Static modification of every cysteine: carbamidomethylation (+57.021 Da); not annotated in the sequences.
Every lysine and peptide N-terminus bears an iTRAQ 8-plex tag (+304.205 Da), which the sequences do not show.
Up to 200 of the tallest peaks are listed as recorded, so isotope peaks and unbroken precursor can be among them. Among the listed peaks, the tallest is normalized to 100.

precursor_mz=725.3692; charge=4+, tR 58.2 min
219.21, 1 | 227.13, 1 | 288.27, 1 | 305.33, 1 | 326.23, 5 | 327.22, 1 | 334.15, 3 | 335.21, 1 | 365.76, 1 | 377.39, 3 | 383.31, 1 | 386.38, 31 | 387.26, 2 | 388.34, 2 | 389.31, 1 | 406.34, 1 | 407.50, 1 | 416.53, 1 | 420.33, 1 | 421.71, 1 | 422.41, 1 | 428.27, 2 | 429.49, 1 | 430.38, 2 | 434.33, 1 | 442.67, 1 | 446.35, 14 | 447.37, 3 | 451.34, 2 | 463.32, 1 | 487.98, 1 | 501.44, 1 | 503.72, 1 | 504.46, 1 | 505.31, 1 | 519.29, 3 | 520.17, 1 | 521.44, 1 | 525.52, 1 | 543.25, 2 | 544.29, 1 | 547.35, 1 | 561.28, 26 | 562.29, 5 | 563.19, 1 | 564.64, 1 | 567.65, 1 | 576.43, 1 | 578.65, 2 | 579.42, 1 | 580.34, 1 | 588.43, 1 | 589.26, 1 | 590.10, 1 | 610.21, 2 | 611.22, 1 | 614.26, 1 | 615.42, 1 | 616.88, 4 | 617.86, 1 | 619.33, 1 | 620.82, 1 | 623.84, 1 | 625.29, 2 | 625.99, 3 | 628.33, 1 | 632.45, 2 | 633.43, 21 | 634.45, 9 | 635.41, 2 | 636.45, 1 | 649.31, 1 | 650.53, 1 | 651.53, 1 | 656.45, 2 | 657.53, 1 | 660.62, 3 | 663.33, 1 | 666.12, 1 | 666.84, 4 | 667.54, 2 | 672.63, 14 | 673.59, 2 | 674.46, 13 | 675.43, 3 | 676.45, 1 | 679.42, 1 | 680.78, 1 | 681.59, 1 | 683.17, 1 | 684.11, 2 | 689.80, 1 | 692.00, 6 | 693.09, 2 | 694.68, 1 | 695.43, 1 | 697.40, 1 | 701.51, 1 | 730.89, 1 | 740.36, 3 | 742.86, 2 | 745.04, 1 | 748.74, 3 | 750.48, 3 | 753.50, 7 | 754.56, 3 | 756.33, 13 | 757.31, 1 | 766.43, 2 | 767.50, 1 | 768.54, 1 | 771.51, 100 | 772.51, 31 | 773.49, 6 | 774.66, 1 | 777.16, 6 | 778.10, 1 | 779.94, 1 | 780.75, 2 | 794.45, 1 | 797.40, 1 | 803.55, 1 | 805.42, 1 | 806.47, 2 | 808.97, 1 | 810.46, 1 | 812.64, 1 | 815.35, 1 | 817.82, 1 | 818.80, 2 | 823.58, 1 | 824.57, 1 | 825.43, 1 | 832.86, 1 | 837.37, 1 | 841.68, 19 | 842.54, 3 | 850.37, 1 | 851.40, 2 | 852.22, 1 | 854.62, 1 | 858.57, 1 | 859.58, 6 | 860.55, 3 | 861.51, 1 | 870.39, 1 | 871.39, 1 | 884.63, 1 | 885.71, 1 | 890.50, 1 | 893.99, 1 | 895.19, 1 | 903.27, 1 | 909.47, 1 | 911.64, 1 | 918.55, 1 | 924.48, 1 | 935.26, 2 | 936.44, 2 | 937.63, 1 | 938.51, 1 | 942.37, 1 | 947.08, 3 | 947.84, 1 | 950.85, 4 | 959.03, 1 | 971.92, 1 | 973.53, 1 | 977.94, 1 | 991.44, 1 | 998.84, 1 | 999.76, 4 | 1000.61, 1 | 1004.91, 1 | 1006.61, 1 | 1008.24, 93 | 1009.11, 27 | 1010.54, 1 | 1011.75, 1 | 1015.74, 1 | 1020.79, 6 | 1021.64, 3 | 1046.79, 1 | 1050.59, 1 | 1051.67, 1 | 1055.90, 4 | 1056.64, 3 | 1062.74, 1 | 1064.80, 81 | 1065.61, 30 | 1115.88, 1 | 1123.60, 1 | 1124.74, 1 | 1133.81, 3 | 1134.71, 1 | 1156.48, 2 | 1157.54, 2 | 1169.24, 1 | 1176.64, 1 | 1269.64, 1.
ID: TLNPEFNERFEW[Dioxidation]DLPLDGTLR
Match probability: 0.90
Modified residues: dioxidation on W12
Molecular formula: C123[13C]7H196N33[15N]O41
Precursor mass error: -0.9 ppm
Backbone bonds with an ion: 11 of 20
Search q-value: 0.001
Neutral mass: 2897.448 Da
Fragment assignments:
ion	m/z
y7	771.51
b13(2+)	1008.24
b14(2+)	1064.80
y7 M+1	772.51
y7(2+)	386.38
y5	561.28
b3	633.43
b11(2+)	841.68
y4	446.35
y18(3+)	756.33
y6	674.46
b3 M+1	634.45
y7-H2O	753.50
y16(2+)	1020.79
b5	859.58
b10(2+)	777.16
y5 M+1	562.29
b2	519.29
y6 M+1	675.43
y18(2+)	1133.81
y15(2+)	947.08
y4 M+1	447.37
b5 M+1	860.55
b2 M+1	520.17

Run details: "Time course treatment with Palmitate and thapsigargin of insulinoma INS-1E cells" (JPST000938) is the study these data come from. The sample under study is from Rattus rattus. Recorded for this sample: material: INS-1E insulinoma cells; strain: INS-1E. Enzyme: trypsin. The instrument in this experiment was LTQ Orbitrap Velos; ions were fragmented by CID. Low-resolution MS/MS; allow 0.5 m/z on fragment masses.